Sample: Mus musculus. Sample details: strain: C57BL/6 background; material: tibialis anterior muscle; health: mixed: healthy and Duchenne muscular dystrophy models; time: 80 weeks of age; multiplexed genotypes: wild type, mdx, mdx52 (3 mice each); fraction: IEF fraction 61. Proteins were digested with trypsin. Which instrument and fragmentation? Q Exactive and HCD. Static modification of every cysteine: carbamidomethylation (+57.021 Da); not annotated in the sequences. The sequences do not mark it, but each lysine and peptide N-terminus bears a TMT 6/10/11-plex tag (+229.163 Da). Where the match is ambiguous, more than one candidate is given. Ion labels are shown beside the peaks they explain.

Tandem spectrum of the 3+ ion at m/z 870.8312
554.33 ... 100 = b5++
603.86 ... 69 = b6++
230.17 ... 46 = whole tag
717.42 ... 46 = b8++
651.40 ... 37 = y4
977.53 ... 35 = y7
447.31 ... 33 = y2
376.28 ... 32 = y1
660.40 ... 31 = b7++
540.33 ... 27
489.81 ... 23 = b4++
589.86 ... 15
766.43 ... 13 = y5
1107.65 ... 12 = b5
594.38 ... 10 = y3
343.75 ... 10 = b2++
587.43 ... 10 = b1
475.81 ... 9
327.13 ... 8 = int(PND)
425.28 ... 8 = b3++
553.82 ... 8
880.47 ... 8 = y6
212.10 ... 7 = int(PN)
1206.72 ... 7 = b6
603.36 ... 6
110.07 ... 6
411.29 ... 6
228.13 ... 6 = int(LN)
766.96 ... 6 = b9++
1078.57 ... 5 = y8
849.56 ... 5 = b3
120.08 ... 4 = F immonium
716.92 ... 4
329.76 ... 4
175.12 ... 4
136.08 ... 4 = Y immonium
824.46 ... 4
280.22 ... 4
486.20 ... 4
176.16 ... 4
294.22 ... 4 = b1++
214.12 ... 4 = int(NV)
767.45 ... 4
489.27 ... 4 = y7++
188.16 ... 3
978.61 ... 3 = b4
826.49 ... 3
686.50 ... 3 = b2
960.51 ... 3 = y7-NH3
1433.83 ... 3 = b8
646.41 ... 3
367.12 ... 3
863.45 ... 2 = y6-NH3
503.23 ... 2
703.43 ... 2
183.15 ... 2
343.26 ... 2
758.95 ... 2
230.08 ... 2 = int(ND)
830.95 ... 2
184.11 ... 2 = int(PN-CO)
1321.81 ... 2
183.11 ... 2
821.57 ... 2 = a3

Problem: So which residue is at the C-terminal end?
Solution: Lysine, written K.

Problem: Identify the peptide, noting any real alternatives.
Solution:
1) KVYEEVLNVTPNDGFAK (confidence 99%)